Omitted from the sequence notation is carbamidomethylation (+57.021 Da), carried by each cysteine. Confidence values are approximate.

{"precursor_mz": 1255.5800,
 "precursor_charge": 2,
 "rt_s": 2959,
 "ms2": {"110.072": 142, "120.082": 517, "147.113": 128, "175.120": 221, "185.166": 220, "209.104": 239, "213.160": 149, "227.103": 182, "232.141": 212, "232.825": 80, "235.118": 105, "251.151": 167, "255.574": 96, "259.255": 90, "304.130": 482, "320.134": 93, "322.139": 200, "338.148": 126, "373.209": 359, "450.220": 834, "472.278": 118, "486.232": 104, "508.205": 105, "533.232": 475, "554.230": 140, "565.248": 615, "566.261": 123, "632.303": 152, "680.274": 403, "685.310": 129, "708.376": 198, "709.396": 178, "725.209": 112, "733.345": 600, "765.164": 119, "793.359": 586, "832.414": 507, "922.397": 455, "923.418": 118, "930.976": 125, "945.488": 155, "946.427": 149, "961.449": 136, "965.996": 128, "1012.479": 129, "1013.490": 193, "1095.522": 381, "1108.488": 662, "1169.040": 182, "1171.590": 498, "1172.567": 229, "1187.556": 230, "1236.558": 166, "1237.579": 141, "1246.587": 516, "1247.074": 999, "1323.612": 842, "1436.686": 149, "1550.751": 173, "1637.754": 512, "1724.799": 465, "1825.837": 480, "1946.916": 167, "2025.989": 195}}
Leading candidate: SSFYSLTSSNISKWELDDSSEK 99%
Precursor error: -1.7 ppm | Share of listed intensity explained: 57% | Backbone bonds with an ion: 16 of 21 | Protein: Nuclear pore complex protein Nup133 (NUP133, Q8WUM0) | Protein positions: 284-305 | Protein's organism: Homo sapiens | Measured neutral mass: 2509.145 Da
Ion assignments: 120.082 = immonium F | 147.113 = y1 | 304.130 = b3-H2O | 322.139 = b3 | 450.220 = y4 | 554.230 = b5-H2O | 565.248 = y5 | 680.274 = y6 | 685.310 = b6 | 793.359 = y7 | 922.397 = y8 | 961.449 = y17-NH3²⁺ | 1013.490 = y18²⁺ | 1108.488 = y9 | 1187.556 = b11 | 1236.558 = y10 | 1246.587 = p-H2O²⁺ | 1247.074 = p-NH3²⁺ | 1323.612 = y11 | 1436.686 = y12 | 1550.751 = y13 | 1637.754 = y14 | 1724.799 = y15 | 1825.837 = y16 | 2025.989 = y18

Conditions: The sample analysed here came from Homo sapiens. The protease used was trypsin. Fragmentation was done with HCD.